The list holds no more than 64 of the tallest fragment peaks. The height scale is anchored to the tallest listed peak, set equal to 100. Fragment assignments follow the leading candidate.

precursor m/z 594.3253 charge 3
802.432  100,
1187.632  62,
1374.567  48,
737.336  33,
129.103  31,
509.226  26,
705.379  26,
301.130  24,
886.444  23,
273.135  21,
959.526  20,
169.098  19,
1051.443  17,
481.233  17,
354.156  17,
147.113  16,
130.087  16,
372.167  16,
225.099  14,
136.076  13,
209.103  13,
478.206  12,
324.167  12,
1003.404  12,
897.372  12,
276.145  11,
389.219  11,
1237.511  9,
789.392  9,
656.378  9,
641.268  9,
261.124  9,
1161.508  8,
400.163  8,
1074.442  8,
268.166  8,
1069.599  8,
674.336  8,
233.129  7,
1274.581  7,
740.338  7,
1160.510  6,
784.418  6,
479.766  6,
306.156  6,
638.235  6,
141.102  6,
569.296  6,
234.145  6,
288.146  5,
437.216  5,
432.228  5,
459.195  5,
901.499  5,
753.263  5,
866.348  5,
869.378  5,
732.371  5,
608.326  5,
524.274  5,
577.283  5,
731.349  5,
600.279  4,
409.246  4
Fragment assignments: 147.113 -> y1; 234.145 -> y2; 608.326 -> y6; 705.379 -> y7; 802.432 -> y8; 901.499 -> y9; 1069.599 -> y11; 225.099 -> b2; 324.167 -> b3; 129.103 -> y1-H2O; 130.087 -> y1-NH3; 784.418 -> y8-H2O; 306.156 -> b3-H2O; 432.228 -> b8-NH3^2+; 268.166 -> internal PAV; 389.219 -> internal PYK; 569.296 -> internal PPSSTV; 656.378 -> internal PYKPAV; 136.076 -> imm(Y)
Match: HSVPYKPAVPPSSTVSK [0.99]
Molecular formula: C81H129N21O24; Theoretical neutral mass: 1779.9519 Da; Source protein: OmpA family protein (FUT82_08765, A0A0B7GWQ9); Precursor neutral mass: 1779.954 Da
Likely interfering peptide: HYAHIDC[+57.0215]PGHADYVK (3+, m/z 594.94): 301.130 -> b2; 372.167 -> b3; 409.246 -> y3; 509.226 -> b4; 524.274 -> y4; 732.371 -> y6; 737.336 -> b6; 789.392 -> y7; 886.444 -> y8; 897.372 -> b7; 1051.443 -> b9; 1161.508 -> y10; 1274.581 -> y11; 1374.567 -> b12

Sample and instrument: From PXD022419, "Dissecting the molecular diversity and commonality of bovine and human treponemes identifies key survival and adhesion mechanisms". Sample details: organism: Treponema phagedenis; material: cell pellet. Digestion enzyme: trypsin. Recorded on Q Exactive.